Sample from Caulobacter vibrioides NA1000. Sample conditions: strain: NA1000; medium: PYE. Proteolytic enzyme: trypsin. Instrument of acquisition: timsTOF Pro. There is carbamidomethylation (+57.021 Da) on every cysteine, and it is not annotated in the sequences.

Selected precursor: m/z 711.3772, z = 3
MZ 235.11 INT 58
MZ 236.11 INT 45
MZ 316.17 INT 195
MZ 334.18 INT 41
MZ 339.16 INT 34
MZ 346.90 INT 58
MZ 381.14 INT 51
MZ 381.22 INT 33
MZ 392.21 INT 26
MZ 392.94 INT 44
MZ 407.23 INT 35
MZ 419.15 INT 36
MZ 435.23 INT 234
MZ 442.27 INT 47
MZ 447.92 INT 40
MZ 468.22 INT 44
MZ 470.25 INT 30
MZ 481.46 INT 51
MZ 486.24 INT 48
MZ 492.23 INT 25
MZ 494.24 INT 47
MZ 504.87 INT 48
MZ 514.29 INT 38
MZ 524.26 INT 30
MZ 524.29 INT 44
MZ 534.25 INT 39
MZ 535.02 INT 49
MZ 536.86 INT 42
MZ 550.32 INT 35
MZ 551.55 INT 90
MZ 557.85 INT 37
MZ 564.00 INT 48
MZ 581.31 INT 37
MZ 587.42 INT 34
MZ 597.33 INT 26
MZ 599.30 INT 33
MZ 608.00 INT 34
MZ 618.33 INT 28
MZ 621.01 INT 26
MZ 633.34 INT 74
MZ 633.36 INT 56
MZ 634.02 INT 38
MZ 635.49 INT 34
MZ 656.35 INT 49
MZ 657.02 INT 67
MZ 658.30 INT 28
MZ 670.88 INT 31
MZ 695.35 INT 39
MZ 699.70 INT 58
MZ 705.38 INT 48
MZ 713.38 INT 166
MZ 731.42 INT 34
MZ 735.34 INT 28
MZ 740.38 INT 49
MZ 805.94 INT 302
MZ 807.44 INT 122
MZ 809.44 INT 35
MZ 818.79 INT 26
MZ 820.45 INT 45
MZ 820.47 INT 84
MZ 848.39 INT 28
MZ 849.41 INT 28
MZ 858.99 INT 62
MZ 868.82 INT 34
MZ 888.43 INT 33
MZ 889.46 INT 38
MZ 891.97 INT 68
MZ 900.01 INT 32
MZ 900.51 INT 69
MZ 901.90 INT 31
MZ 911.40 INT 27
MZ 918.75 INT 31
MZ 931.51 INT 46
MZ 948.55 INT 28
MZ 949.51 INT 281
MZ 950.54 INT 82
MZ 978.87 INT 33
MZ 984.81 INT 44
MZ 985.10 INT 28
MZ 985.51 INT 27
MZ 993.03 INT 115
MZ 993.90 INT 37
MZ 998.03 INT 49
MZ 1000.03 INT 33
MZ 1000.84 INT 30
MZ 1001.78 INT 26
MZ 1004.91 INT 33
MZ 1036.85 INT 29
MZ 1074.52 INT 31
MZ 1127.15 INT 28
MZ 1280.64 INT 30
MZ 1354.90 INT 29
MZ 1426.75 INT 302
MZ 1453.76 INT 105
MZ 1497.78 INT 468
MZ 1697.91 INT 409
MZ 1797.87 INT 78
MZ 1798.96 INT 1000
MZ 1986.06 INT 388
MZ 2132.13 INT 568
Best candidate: FSVTSLASYEVKPGLTAYAK
Probability: 99%
Calculated mass: 2131.1201 Da
Precursor error: -4.9 ppm
Matched intensity: 53%
Cleavages seen: 11 of 19
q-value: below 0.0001
From protein: TonB-dependent receptor (CCNA_02910, A0A0H3CBS1)
Organism: Caulobacter vibrioides
Order not shown by the fragments: S8-V11, G14-A17, Y18-K20
Peaks accounted for:
381.22 → y3
820.47 → y8
948.55 → y9
1426.75 → y13
1497.78 → y14
805.94 → y15++
1697.91 → y16
1798.96 → y17
949.51 → y18++
633.34 → y18+++
993.03 → y19++
235.11 → b2
334.18 → b3
435.23 → b4
705.38 → b13++
740.38 → y14-H2O++
316.17 → b3-H2O
407.23 → a4
2132.13 → prec